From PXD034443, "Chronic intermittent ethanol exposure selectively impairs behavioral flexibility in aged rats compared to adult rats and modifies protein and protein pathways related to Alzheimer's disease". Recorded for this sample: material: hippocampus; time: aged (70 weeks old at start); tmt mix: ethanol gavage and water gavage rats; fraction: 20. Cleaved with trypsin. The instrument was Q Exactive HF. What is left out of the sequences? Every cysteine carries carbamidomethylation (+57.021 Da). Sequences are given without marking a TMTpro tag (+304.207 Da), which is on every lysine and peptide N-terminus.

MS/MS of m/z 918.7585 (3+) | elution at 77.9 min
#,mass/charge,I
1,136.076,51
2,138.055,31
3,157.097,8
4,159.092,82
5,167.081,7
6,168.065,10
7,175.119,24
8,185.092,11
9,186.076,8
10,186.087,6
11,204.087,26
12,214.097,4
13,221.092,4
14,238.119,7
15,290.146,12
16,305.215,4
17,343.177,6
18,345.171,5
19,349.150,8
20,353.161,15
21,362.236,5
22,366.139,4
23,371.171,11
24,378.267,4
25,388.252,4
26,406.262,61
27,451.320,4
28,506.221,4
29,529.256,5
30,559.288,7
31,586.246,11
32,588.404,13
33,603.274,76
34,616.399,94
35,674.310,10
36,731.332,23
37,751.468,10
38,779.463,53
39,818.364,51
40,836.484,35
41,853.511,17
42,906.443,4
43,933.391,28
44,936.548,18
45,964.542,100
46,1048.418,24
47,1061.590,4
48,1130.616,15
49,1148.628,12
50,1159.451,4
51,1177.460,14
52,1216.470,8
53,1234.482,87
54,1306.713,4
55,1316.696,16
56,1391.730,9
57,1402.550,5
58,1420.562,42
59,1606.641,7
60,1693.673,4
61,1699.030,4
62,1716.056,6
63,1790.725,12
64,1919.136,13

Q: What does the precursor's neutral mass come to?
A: A neutral mass of 2753.254 Da follows from (m/z − 1.00728) × 3.

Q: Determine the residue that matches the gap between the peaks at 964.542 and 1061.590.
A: The residue matching the gap of 97.048 is proline (P), residue mass 97.053.

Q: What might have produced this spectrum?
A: TPLYGQPSWWGEDDSGAPSEDR
How sure: 0.99
Next best: none found

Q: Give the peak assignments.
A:
  136.076 imm Y
  157.097 int. PS-CO
  159.092 imm W
  167.081 int. PS-H2O
  175.119 y1
  185.092 int. PS
  186.087 int. GQ
  221.092 int. YG
  290.146 y2
  305.215 cleaved tag
  349.150 int. YGQ
  353.161 int. PSW-H2O
  371.171 int. PSW
  378.267 a1
  406.262 b1
  506.221 y4
  559.288 int. PLYGQ
  586.246 y5-NH3
  588.404 a3
  603.274 y5
  616.399 b3
  674.310 y6
  731.332 y7
  751.468 a4
  779.463 b4
  818.364 y8
  836.484 b5
  933.391 y9
  936.548 a6
  964.542 b6
  1048.418 y10
  1061.590 b7
  1130.616 b8-H2O
  1148.628 b8
  1159.451 y11-H2O
  1177.460 y11
  1216.470 y12-H2O
  1234.482 y12
  1316.696 b9-H2O
  1402.550 y13-H2O
  1420.562 y13
  1606.641 y14
  1693.673 y15
  1790.725 y16

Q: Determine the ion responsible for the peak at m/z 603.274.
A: Ion: y5. m/z: 603.274. Corresponds to the last 5 residues (PSEDR), charge 1+.

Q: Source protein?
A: Centrosomal protein 170B (Cep170b, D4A1G8), residues 164 to 185.

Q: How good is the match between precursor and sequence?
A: The m/z calculates to 918.7583, so the error is +0.2 ppm.

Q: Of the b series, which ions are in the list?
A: b1, b3, b4, b5, b6, b7 and b8.